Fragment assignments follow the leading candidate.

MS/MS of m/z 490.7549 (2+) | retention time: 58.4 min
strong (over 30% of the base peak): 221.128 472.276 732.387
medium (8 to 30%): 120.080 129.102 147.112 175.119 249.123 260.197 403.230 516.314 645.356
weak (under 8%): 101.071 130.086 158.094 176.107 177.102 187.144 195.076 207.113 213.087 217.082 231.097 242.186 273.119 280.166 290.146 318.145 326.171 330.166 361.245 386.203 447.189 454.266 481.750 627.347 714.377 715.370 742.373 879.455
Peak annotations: y6 at 732.387, a2 at 221.128, y4 at 516.314, y1 at 175.119, F immonium at 120.080, b2 at 249.123, y5 at 645.356, y3 at 403.230, y7 at 879.455, int SEI at 330.166, y6-H2O at 714.377, int SE at 217.082, y2 at 290.146, y3-NH3 at 386.203, y5-H2O at 627.347, parent-H2O++ at 481.750, y2-NH3 at 273.119, y1-NH3 at 158.094, b4-H2O at 447.189, b3-H2O at 318.145
Ranking:
1. TFSEILDR	very high
Modified residues: none | Elemental formula: C43H69N11O15 | Calculated mass: 979.4975 Da | Intensity explained: 71% | Backbone bonds with an ion: 7 of 7 | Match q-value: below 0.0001 | Species: Homo sapiens | Order not shown by the fragments: none

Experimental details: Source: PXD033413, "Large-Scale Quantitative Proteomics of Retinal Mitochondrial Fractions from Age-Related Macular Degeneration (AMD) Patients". The material is from Homo sapiens. Sample conditions: material: retinal pigment epithelium, organelle-enriched fraction; clinical group: no AMD (Minnesota Grading System stage 1). Protease used: trypsin. Source instrument: Orbitrap Fusion Lumos.